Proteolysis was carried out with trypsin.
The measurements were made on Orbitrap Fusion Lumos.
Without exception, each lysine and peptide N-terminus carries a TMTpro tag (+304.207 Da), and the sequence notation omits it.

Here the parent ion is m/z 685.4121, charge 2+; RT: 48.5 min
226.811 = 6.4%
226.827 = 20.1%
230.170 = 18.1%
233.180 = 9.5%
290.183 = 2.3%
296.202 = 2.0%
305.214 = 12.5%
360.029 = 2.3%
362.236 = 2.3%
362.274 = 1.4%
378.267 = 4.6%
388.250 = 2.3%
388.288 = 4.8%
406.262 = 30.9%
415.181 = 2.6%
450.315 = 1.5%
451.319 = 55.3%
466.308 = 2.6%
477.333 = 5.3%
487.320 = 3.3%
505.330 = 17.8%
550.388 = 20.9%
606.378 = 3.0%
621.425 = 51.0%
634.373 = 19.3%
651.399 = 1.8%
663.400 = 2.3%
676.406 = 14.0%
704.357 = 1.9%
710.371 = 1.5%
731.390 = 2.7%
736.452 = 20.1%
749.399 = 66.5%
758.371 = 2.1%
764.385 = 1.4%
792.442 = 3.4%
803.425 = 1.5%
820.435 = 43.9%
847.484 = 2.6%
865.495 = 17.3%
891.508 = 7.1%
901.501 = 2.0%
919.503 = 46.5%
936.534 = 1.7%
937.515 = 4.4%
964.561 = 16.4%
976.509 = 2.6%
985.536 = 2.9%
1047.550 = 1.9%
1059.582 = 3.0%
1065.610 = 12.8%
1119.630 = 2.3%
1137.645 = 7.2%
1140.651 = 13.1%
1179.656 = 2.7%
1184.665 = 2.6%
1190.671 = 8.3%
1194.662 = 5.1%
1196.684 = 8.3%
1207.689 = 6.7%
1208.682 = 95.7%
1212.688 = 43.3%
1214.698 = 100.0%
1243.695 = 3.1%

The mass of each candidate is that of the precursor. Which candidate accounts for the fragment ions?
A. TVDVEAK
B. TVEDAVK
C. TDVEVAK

B
b and y ions matched: 7 for A, 12 for B and 6 for C.

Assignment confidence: 0.99
Fragment annotation:
305.21: intact tag
378.27: a1+
406.26: b1+
415.18: internal VEDA
451.32: y1+
477.33: a2+
487.32: b2-H2O+
505.33: b2+
550.39: y2+
606.38: a3+
621.43: y3+
634.37: b3+
676.41: prec-H2O++
731.39: b4-H2O+
736.45: y4+
749.40: b4+
792.44: a5+
820.44: b5+
847.48: y5-H2O+
865.50: y5+
891.51: a6+
901.50: b6-H2O+
919.50: b6+
964.56: y6+